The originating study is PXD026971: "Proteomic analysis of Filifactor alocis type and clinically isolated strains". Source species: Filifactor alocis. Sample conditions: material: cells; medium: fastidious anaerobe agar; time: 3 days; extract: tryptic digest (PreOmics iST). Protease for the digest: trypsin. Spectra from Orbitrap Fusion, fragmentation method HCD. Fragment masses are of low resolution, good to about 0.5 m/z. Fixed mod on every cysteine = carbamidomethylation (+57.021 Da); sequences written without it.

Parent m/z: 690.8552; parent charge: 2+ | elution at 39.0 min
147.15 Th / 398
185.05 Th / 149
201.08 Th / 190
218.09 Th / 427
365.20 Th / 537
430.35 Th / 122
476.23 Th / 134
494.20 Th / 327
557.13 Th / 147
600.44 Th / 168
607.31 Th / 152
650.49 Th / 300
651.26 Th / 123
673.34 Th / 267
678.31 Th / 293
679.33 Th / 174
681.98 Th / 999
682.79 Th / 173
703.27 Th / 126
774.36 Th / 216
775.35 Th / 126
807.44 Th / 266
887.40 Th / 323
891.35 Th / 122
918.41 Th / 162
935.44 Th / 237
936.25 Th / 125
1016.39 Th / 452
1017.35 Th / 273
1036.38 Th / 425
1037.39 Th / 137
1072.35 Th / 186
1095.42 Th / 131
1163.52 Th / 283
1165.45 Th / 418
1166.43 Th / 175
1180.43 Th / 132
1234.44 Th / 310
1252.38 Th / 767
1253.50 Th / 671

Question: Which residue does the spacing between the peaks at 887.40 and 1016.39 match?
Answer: Delta = 128.99; match: glutamate (E) (residue mass 129.04).

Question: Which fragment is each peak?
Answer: 147.15 -> y1, 218.09 -> y2, 365.20 -> y3, 494.20 -> y4, 607.31 -> y5, 678.31 -> y6, 807.44 -> y7, 935.44 -> y8, 1036.38 -> y9, 1165.45 -> y10, 1252.38 -> y11, 703.27 -> b6, 774.36 -> b7, 887.40 -> b8, 1016.39 -> b9, 1163.52 -> b10, 1234.44 -> b11, 201.08 -> y2-NH3, 476.23 -> y4-H2O, 918.41 -> y8-NH3, 557.13 -> b5-NH3, 681.98 -> prec-H2O^2+, 775.35 -> b7 isotope, 936.25 -> y8 isotope, 1017.35 -> b9 isotope, 1037.39 -> y9 isotope, 1166.43 -> y10 isotope, 1253.50 -> y11 isotope

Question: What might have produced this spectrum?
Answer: KSETQEAIEFAK
Est. probability: 99%

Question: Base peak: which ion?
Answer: m/z 681.98 = prec-H2O^2+; the whole peptide after loss of water.